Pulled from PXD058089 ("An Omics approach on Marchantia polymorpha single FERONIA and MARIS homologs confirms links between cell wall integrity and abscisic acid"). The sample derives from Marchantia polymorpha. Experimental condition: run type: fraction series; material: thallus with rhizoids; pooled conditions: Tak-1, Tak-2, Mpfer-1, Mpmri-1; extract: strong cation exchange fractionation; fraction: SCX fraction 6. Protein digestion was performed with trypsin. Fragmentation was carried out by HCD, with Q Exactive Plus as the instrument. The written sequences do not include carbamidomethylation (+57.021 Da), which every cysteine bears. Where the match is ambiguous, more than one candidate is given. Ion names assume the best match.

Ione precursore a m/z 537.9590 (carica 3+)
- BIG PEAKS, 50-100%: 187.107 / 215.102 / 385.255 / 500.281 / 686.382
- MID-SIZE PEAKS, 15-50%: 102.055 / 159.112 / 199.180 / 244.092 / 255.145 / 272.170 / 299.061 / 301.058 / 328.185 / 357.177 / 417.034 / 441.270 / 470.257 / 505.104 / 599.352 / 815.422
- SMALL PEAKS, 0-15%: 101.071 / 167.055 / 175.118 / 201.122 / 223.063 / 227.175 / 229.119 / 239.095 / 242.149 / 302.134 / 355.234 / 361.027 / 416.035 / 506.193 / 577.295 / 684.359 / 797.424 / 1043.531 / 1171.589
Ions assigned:
- y1 +R, 175.118
- y2 +P, 272.170
- y3 +L, 385.255
- y4 +D, 500.281
- y5 +V, 599.352
- y6 +S, 686.382
- y7 +E, 815.422
- y9 +DL, 1043.531
- y10 +Q, 1171.589
- b2 +DV, 215.102
- b3 +L, 328.185
- b4 +I, 441.270
- b6 +QD, 684.359
- y2-NH3, 255.145
- y10-H2O 2+, 577.295
- a2, 187.107
- internal LI-CO, 199.180
- internal DL-CO, 201.122
- internal LI, 227.175
- internal DL, 229.119
- internal IQ, 242.149
- internal QD, 244.092
- internal SVD, 302.134
- internal LIQ, 355.234
- internal IQD, 357.177
- internal LIQD, 470.257
- immonium Q, 101.071
- immonium E, 102.055
Match: DVLIQDLESVDLPR
Estimated confidence: almost certain, 99%
Modified residues: none; Precursor error: +2.2 ppm; Intensity explained: 79%; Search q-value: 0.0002; Order not fixed by the main ion series: D1-V2